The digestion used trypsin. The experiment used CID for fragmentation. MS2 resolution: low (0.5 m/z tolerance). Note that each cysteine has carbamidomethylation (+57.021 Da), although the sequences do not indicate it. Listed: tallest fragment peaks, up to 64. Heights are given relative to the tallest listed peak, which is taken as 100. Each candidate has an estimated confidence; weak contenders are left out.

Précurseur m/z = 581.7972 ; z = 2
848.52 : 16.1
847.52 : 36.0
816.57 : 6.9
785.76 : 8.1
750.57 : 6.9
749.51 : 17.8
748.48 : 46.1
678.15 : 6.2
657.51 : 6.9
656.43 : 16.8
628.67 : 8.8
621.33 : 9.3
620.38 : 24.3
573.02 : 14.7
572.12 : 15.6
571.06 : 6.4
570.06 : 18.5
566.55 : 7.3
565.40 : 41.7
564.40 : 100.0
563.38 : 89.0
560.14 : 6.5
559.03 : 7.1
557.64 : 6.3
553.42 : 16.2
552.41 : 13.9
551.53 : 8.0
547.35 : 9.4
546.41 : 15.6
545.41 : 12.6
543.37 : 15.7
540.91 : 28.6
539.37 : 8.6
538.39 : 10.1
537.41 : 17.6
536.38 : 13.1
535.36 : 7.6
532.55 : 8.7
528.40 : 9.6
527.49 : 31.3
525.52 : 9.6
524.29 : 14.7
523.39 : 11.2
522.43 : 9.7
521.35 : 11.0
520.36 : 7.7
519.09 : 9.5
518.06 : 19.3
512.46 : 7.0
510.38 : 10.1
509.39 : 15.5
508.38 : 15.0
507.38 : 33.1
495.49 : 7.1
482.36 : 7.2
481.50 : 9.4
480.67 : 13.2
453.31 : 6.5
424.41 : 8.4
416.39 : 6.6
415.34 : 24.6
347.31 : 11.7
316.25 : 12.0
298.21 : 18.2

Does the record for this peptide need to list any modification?
No, none to report.

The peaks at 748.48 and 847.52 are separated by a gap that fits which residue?
Observed 99.04, residue mass 99.07, matched to valine (V).

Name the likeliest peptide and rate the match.
DSIVQLCTAR - 99%

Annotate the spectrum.
298.21 [b3-H2O], 316.25 [b3], 347.31 [y3], 415.34 [b4], 416.39 [b4 iso1], 424.41 [y7 2+], 507.38 [y4], 508.38 [y4 iso1], 543.37 [b5], 620.38 [y5], 621.33 [y5 iso1], 656.43 [b6], 657.51 [b6 iso1], 748.48 [y6], 749.51 [y6 iso1], 816.57 [b7], 847.52 [y7], 848.52 [y7 iso1]